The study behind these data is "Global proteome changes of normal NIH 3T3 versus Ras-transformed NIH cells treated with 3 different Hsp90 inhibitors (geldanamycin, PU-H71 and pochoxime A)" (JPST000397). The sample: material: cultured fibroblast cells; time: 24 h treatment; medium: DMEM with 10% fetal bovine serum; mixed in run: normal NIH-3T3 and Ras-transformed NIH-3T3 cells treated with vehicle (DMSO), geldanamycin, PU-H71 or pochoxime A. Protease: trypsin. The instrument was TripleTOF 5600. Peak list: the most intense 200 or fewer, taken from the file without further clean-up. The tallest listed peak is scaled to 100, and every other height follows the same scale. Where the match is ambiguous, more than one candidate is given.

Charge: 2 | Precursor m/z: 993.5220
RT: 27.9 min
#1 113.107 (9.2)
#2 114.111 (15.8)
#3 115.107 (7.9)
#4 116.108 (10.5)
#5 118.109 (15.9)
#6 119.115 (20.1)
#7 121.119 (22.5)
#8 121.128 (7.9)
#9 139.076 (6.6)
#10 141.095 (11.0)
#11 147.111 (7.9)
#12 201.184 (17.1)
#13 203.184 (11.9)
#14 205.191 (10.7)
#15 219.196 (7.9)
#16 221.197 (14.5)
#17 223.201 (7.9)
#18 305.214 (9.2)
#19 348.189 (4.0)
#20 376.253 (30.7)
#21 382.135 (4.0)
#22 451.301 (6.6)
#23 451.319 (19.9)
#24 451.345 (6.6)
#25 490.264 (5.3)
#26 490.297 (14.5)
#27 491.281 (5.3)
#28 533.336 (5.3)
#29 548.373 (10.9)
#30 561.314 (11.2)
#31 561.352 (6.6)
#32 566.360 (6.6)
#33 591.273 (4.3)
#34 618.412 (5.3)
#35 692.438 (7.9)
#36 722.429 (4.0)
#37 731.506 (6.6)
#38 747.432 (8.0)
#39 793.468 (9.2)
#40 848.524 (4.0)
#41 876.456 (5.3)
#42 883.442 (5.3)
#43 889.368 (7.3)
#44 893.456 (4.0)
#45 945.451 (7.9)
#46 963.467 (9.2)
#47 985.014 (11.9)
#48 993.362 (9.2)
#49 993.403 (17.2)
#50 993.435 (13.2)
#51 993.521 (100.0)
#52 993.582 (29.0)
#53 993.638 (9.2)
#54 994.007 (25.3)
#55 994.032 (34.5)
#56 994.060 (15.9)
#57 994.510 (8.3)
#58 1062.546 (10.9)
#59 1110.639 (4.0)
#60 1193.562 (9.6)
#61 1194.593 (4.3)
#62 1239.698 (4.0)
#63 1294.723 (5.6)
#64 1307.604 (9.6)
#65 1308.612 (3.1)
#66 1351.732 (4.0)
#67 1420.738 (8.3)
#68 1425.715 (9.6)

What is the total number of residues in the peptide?
Residues: 13.

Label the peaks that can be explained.
993.521 -> prec^2+, 376.253 -> b1, 121.119 -> tag reporter, 119.115 -> tag reporter, 451.319 -> y1, 118.109 -> tag reporter, 114.111 -> tag reporter, 490.297 -> b2, 985.014 -> prec-NH3^2+, 1062.546 -> b8, 116.108 -> tag reporter, 1193.562 -> b9, 1425.715 -> y10, 1307.604 -> b10, 113.107 -> tag reporter, 305.214 -> intact tag, 793.468 -> y4, 963.467 -> b7, 115.107 -> tag reporter, 945.451 -> b7-H2O, 533.336 -> a3, 1308.612 -> b10 isotope

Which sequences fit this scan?
[iTRAQ8plex]-ANAGEESVMNLDK[iTRAQ8plex] - 99%

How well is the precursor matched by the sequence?
The theoretical m/z is 993.5247, which gives an error of -2.8 ppm.

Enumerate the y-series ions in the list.
y1, y4 and y10.

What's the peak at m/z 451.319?
Assignment for m/z 451.319: y1, i.e. the last residue (K), charge 1+.

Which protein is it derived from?
Succinate dehydrogenase [ubiquinone] flavoprotein subunit, mitochondrial (Sdha, Q8K2B3), residues 486 to 498.